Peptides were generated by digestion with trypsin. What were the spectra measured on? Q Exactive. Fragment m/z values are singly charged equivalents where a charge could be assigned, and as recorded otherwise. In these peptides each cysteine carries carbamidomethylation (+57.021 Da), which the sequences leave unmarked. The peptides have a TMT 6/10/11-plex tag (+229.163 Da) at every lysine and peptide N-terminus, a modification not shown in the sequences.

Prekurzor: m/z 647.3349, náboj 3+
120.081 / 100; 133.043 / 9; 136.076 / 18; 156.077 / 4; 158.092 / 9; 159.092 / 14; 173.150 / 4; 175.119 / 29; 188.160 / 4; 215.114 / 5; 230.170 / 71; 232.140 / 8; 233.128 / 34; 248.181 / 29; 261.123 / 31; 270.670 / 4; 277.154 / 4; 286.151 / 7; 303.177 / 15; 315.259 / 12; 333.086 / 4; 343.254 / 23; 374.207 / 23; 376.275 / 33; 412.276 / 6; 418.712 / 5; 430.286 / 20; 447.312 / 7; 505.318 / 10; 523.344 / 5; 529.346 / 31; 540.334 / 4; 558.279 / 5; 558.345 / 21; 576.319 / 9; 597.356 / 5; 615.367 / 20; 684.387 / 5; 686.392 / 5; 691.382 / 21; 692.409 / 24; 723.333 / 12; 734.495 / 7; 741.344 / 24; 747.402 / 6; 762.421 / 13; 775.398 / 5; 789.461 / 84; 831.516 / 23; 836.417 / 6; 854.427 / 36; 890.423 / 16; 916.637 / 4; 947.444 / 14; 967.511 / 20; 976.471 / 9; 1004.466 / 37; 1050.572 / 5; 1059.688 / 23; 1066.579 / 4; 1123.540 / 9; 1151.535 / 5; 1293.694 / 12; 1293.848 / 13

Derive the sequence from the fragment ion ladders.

The 3+ precursor at m/z 647.3349 corresponds to a neutral mass of 1938.983 Da.

From the C-terminus, the y series, with water plus one proton (19.018) as its origin:
y1 175.119: +156.101 = R
y2 232.140: +57.021 = G
y3 303.177: +71.037 = A
y5 529.346: +226.169 = a mass that would fit L/I + L/I
y6 692.409: +163.063 = Y
y7 789.461: +97.052 = P
y? 1050.572: +261.111 = a gap consistent with F + N
Final y -> MH+: 889.42 = unidentified residues

Reading the b ions from the N-terminus, with a proton (1.007) as the start:
b1 343.254: +342.247 = L/I with the terminal +229.16
b2 430.286: +87.032 = S
b3 558.345: +128.059 = Q
b4 615.367: +57.022 = G
b5 775.398: +160.031 = C(+57.02)
b6 890.423: +115.025 = D
b7 947.444: +57.021 = G
b8 1004.466: +57.022 = G
b9 1151.535: +147.069 = F

These steps get as far as LSQGCDGGFPY[226.169]AGR, leaving the gaps open. L = Leu or Ile.

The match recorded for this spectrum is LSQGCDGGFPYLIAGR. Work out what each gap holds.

LI weighs 226.168, for the gap of 226.169.
The whole peptide comes to 1938.982 Da, against 1938.983 measured.

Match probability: 99%
Ions assigned: Imm-F 120.081 | Imm-C(cam) 133.043 | Imm-Y 136.076 | y1-NH3 158.092 | y1 175.119 | y2-NH3 215.114 | intact tag 230.170 | y2 232.140 | PY-CO internal 233.128 | PY internal 261.123 | YL internal 277.154 | y3-NH3 286.151 | y3 303.177 | a1 315.259 | GCD internal 333.086 | b1 343.254 | PYL internal 374.207 | b2-H2O 412.276 | b2 430.286 | y5 529.346 | b3-H2O 540.334 | b3 558.345 | b4-H2O 597.356 | b4 615.367 | y6 692.409 | a5 747.402 | b5 775.398 | y7 789.461 | b6 890.423 | b7 947.444 | a8 976.471 | b8 1004.466 | y10 1050.572 | a9 1123.540 | b9 1151.535